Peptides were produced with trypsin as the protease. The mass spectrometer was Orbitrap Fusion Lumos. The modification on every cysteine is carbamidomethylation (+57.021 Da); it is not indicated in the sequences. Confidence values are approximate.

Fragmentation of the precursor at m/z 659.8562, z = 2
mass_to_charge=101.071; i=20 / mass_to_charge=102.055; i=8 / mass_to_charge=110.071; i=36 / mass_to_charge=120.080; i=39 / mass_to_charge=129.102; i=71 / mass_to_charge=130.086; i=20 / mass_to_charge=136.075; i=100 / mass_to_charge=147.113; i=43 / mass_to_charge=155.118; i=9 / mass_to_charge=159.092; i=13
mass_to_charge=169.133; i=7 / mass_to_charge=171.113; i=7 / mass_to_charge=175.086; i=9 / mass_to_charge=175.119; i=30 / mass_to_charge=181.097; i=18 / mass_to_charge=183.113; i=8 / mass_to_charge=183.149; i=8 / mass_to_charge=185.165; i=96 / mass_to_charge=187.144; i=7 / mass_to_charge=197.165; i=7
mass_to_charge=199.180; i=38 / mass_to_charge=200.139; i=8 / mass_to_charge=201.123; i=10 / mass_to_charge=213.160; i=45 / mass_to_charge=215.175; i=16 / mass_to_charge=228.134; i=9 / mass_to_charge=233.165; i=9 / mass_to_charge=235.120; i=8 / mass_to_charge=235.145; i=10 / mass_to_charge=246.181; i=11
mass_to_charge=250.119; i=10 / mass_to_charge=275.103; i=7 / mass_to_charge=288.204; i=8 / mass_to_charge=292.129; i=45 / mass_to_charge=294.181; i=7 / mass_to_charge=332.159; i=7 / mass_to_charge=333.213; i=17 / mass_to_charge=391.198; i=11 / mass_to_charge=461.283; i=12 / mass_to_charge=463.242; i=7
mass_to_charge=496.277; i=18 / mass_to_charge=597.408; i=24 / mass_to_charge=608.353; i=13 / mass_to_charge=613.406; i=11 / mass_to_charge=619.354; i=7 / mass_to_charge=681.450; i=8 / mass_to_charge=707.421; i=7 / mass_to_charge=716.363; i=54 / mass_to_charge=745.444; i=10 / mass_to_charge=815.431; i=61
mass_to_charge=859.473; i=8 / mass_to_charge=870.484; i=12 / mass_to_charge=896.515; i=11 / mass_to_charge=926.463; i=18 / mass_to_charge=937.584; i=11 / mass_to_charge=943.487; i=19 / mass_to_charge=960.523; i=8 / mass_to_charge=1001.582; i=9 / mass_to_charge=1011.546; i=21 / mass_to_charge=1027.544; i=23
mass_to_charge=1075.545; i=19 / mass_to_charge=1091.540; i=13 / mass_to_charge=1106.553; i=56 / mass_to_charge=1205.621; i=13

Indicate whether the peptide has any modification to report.
Modifications to report: none.

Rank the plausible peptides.
IVYQVGYYSVK
Assignment confidence: almost certain, 99%

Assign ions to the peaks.
136.075 immonium Y | 185.165 a2 | 129.102 y1-H2O | 815.431 y7 | 1106.553 y9 | 716.363 y6 | 213.160 b2 | 292.129 int(YQ) | 147.113 y1 | 130.086 y1-NH3 | 101.071 immonium Q | 943.487 y8 | 926.463 y8-NH3 | 496.277 y4 | 333.213 y3 | 1205.621 y10 | 246.181 y2 | 391.198 int(VYQ) | 228.134 int(QV) | 200.139 int(QV-CO) | 463.242 y8-H2O++

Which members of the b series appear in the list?
b2.

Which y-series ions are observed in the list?
y1, y2, y3, y4, y6, y7, y8, y9 and y10.

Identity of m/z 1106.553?
Identity of m/z 1106.553: y9 - the last 9 residues (YQVGYYSVK), charge 1+.

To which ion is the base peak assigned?
The identity of the m/z 136.075 peak is immonium Y: the immonium ion of tyrosine.